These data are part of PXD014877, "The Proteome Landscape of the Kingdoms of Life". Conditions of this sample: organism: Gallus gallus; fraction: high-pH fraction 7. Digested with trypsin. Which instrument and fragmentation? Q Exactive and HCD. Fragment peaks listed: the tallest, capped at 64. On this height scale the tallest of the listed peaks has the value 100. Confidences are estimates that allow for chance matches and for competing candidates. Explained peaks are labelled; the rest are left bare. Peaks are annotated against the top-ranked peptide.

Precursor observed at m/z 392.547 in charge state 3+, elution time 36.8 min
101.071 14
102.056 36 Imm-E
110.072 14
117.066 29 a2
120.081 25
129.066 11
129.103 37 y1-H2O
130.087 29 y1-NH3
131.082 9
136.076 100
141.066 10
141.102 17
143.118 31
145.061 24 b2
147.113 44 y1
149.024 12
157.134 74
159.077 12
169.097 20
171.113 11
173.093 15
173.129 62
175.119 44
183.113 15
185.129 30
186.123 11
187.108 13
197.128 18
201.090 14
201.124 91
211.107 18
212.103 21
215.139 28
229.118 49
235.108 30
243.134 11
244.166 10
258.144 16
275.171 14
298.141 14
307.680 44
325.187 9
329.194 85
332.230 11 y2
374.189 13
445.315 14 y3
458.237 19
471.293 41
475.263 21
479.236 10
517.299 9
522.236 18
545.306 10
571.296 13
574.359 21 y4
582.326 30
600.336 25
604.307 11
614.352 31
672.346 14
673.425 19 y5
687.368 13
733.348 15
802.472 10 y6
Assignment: GSGTAEVELK[+57.0215]K (prob. 0.40)